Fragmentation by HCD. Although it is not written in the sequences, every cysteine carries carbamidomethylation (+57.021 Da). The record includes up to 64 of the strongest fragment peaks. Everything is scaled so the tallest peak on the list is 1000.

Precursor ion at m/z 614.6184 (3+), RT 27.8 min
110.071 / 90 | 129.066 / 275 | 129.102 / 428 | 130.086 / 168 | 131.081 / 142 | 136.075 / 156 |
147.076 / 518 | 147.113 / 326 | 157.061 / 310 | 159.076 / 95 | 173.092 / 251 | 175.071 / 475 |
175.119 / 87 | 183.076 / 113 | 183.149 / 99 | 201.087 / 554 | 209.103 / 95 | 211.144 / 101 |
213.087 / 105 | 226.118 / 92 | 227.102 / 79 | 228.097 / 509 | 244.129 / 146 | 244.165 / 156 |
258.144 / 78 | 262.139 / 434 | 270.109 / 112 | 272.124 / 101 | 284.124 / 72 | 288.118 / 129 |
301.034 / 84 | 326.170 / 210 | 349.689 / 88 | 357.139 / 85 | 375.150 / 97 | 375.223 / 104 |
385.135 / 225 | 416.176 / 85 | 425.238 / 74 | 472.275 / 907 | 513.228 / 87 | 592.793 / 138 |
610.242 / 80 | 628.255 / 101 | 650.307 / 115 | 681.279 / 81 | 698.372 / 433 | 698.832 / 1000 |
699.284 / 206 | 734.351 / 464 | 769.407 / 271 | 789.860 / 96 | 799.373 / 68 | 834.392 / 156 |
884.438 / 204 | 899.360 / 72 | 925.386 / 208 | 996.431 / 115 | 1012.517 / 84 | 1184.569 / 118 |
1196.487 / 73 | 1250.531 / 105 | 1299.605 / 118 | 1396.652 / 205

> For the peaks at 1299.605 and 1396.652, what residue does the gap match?
The gap is 97.047, which matches proline (P), residue mass 97.053.

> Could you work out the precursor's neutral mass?
By the relation M = (m/z − 1.00728) × 3, M is 1840.833 Da.

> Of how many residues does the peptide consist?
Number of residues: 18.

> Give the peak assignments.
147.113 = y1 +K, 262.139 = y2 +D, 375.223 = y3 +L, 472.275 = y4 +P, 698.372 = y6 +PE, 349.689 = y6^2, 769.407 = y7 +A, 884.438 = y8 +D, 1184.569 = y11 +GDK, 592.793 = y11^2, 1299.605 = y12 +D, 650.307 = y12^2, 1396.652 = y13 +P, 698.832 = y13^2, 734.351 = y14^2 +A, 834.392 = y16^2 +AE, 175.071 = b2 +SS, 375.150 = b4 +AE, 129.102 = y1-H2O, 130.086 = y1-NH3, 244.129 = y2-H2O, 789.860 = y15-H2O^2, 157.061 = b2-H2O, 228.097 = b3-H2O, 357.139 = b4-H2O, 147.076 = a2, 131.081 = internal SA-CO, 159.076 = internal SA, 173.092 = internal AE-CO, 183.076 = internal AE-H2O, 183.149 = internal PL-CO, 201.087 = internal AE, 211.144 = internal PL, 213.087 = internal PD, 227.102 = internal PE, 270.109 = internal PDG, 272.124 = internal AEA, 284.124 = internal APD, 288.118 = internal SAE, 326.170 = internal PLD, 385.135 = internal PDGD, 416.176 = internal DGDK, 513.228 = internal PDGDK, 628.255 = internal PDGDKD

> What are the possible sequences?
SSAEAPDGDKDAPEPLDK (99%)

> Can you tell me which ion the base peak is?
m/z 698.832 is identified as y13^2, representing the last 13 residues (PDGDKDAPEPLDK), charge 2+.

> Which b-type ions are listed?
b2 and b4.

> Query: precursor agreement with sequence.
Theoretical m/z = 614.6182, thus error = +0.4 ppm.